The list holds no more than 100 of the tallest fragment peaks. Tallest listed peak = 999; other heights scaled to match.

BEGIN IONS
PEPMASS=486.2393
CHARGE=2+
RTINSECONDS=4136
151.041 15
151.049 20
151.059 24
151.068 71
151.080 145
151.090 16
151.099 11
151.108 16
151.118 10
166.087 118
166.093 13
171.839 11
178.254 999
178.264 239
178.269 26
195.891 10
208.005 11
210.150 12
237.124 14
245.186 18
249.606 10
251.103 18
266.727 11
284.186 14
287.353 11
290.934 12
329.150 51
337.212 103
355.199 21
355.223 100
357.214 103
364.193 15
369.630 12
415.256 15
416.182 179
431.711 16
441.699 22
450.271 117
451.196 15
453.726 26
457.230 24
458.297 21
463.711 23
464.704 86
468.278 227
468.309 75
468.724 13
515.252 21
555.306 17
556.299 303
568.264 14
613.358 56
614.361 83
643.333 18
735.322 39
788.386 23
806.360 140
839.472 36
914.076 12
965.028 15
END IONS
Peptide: VEVEVSYF, probability 98%
Modified residues: none
Elemental formula: C46H66N8O15
Monoisotopic mass: 970.4648 Da
Explained intensity: 19%
Bond coverage: 4 of 7
Taxon: Homo sapiens
Observed mass: 970.464 Da
Peak annotations:
y1 166.087
y2 329.150
y3 416.182
b4 457.230
y4 515.252
b5 556.299
b6 643.333
b7-H2O 788.386

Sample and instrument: Sample source (organism): Homo sapiens. Conditions of this sample: material: brain tumor tissue; clinical group: medulloblastoma; extract: HLA class I immunoprecipitation (W6/32). Prep note: protease digestion skipped. The spectra come from Orbitrap Fusion Lumos, and fragmentation was by CID.